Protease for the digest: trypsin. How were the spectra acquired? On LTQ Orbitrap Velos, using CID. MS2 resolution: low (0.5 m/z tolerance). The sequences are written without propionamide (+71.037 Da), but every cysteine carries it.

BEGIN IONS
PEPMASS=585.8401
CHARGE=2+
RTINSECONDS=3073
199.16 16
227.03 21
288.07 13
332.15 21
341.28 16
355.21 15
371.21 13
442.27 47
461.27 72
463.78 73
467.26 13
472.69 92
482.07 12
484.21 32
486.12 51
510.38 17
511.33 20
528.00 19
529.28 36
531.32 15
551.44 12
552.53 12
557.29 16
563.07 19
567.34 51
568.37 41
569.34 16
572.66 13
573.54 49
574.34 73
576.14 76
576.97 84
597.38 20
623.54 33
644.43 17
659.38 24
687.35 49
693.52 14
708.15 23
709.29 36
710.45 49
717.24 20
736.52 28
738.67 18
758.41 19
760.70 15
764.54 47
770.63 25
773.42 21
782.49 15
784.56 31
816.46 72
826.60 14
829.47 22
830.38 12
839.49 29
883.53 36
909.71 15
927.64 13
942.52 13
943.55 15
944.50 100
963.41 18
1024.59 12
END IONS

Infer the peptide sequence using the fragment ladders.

Precursor neutral mass is 1169.666 Da (m/z 585.8401, charge state 2+).

Take water plus a proton (19.018) as the start and read the y series from the C-terminus:
y ion 332.15: +313.13 = a gap, not read here
y ion 461.27: +129.12 = E
y ion 574.34: +113.07 = L/I
y ion 687.35: +113.01 = L/I
y ion 816.46: +129.11 = E
y ion 944.50: +128.04 = K/Q
Remaining mass between the last y ion and MH+: 226.17 = a gap consistent with E + P, or L/I + L/I

Beginning at a proton (1.007), read the b ions from the N-terminus:
b ion 355.21: +354.20 = a gap, not read here
b ion 484.21: +129.00 = E
b ion 597.38: +113.17 = L/I
b ion 710.45: +113.07 = L/I
b ion 839.49: +129.04 = E
b ion 1024.59: +185.10 = a gap consistent with A + N, or G + K/Q
Interval from the last b ion to the full peptide (MH+ less H2O): 128.07 = K/Q

These steps get as far as <226.17>(K/Q)ELLE<185.10>(K/Q), leaving the gaps open. Leu and Ile weigh the same, so both are written L.

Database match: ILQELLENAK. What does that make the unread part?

226.17 Da is IL, whose residues add up to 226.168.
185.10 Da is NA, whose residues add up to 185.080.
Peptide mass: 1169.666 Da (calculated).

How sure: high, 99%
Matched peaks: 332.15: y3, 461.27: y4, 574.34: y5, 687.35: y6, 816.46: y7, 944.50: y8, 472.69: y8++, 529.28: y9++, 355.21: b3, 484.21: b4, 597.38: b5, 710.45: b6, 839.49: b7, 1024.59: b9, 557.29: y5-NH3, 467.26: b4-NH3, 693.52: b6-NH3, 199.16: a2, 576.97: precursor-H2O++